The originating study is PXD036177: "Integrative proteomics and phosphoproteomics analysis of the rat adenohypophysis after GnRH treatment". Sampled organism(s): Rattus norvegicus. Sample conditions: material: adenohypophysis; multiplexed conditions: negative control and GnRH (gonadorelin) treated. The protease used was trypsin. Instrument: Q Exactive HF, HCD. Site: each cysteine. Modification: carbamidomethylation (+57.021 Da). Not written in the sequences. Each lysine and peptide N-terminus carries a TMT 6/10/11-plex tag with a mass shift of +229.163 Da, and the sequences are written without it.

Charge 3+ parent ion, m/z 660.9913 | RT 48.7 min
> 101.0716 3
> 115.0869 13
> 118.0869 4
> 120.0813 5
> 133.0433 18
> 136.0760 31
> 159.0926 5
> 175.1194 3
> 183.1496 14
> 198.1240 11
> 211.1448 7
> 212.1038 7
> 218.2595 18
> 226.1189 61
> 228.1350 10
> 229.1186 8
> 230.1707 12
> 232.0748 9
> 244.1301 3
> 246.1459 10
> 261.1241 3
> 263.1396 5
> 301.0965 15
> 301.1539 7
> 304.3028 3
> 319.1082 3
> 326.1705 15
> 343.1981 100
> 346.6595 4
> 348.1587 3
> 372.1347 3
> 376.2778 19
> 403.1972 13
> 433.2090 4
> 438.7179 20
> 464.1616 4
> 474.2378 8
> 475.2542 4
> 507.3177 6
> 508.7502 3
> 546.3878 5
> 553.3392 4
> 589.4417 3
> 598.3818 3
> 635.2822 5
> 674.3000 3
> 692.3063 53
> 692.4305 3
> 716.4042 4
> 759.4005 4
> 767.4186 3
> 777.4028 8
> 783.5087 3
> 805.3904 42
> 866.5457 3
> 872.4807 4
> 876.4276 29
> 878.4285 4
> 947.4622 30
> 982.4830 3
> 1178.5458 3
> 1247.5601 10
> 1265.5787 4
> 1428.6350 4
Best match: NMCGLAACASYPIPQV, probability 99%
Modified residues: only the fixed ones | Formula: C82[13C]4H138N21[15N]O25S3 | Error: +2.5 ppm | Matched intensity: 73% | Bonds covered: 12 of 15 | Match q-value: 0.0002 | Precursor neutral mass: 1979.952 Da | Order taken from the database: N1-M2, C8-A9, P12-I13
Matched peaks:
> 101.0716 3 <Imm-Q>
> 115.0869 13 <unknown>
> 118.0869 4 <y1+>
> 120.0813 5 <unknown>
> 133.0433 18 <Imm-C(cam)>
> 136.0760 31 <Imm-Y>
> 159.0926 5 <unknown>
> 175.1194 3 <unknown>
> 183.1496 14 <internal PI-CO>
> 198.1240 11 <internal PQ-CO>
> 211.1448 7 <internal PI>
> 212.1038 7 <unknown>
> 218.2595 18 <unknown>
> 226.1189 61 <internal PQ>
> 228.1350 10 <y2-H2O+>
> 229.1186 8 <y2-NH3+>
> 230.1707 12 <tag ion>
> 232.0748 9 <internal AC>
> 244.1301 3 <unknown>
> 246.1459 10 <y2+>
> 261.1241 3 <internal YP>
> 263.1396 5 <unknown>
> 301.0965 15 <internal CAS-H2O>
> 301.1539 7 <unknown>
> 304.3028 3 <unknown>
> 319.1082 3 <internal CAS>
> 326.1705 15 <y3-NH3+>
> 343.1981 100 <y3+>
> 346.6595 4 <unknown>
> 348.1587 3 <internal SYP>
> 372.1347 3 <unknown>
> 376.2778 19 <unknown>
> 403.1972 13 <unknown>
> 433.2090 4 <unknown>
> 438.7179 20 <unknown>
> 464.1616 4 <unknown>
> 474.2378 8 <unknown>
> 475.2542 4 <b2+>
> 507.3177 6 <unknown>
> 508.7502 3 <unknown>
> 546.3878 5 <unknown>
> 553.3392 4 <y5+>
> 589.4417 3 <unknown>
> 598.3818 3 <unknown>
> 635.2822 5 <b3+>
> 674.3000 3 <b4-H2O+>
> 692.3063 53 <b4+>
> 692.4305 3 <unknown>
> 716.4042 4 <y6+>
> 759.4005 4 <unknown>
> 767.4186 3 <unknown>
> 777.4028 8 <a5+>
> 783.5087 3 <unknown>
> 805.3904 42 <b5+>
> 866.5457 3 <unknown>
> 872.4807 4 <unknown>
> 876.4276 29 <b6+>
> 878.4285 4 <unknown>
> 947.4622 30 <b7+>
> 982.4830 3 <unknown>
> 1178.5458 3 <b9+>
> 1247.5601 10 <b10-H2O+>
> 1265.5787 4 <b10+>
> 1428.6350 4 <b11+>